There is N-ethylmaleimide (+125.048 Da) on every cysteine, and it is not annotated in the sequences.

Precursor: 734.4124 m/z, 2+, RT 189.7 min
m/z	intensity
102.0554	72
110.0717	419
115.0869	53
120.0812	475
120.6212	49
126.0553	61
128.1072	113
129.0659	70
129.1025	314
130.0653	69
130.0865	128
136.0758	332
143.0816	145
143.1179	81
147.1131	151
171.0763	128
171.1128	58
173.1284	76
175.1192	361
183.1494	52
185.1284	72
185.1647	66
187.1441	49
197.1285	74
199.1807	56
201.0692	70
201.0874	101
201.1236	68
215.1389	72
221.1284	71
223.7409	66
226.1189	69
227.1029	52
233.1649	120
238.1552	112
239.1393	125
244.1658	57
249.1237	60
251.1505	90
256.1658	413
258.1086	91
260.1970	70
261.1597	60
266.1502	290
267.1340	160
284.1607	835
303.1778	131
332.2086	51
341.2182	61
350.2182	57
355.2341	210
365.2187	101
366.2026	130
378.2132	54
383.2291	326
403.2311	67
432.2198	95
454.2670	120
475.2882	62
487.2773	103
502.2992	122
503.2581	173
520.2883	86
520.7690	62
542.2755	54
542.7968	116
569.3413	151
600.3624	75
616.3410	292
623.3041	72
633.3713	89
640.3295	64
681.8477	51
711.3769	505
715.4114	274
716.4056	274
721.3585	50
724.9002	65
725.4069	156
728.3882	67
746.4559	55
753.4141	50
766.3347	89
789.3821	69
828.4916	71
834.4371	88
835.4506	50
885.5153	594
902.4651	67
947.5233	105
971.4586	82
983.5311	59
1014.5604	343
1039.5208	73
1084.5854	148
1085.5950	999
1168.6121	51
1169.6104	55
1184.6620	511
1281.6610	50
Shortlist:
- (+42.01)-QLVAEGLVLAEQR (75%)
Annotation: 1085.60 (y10), 284.16 (b2), 885.52 (y8), 1184.66 (y11), 256.17 (a2), 175.12 (y1), 1014.56 (y9), 383.23 (b3), 616.34 (y5), 266.15 (b2-H2O), 715.41 (y6), 355.23 (a3), 503.26 (y4), 267.13 (b2-NH3), 725.41 (prec-H2O++), 143.08 (a1), 303.18 (y2), 366.20 (b3-NH3), 171.08 (b1), 454.27 (b4), 201.09 (internal-AE), 365.22 (b3-H2O), 432.22 (y3), 258.11 (internal-EQ), 143.12 (internal-VA-CO), 185.13 (internal-LA), 623.30 (b6-NH3), 102.06 (imm(E)), 828.49 (y7), 640.33 (b6), 171.11 (internal-VA), 753.41 (b7), 835.45 (b8-NH3)

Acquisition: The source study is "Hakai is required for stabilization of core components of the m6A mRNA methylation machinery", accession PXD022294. The sample under study is from Drosophila melanogaster. Recorded for this sample: strain: S2R+; material: cells; genotype: control knockdown (lacZ dsRNA). Protease: trypsin. Mass spectrometer Q Exactive Plus, fragmentation HCD.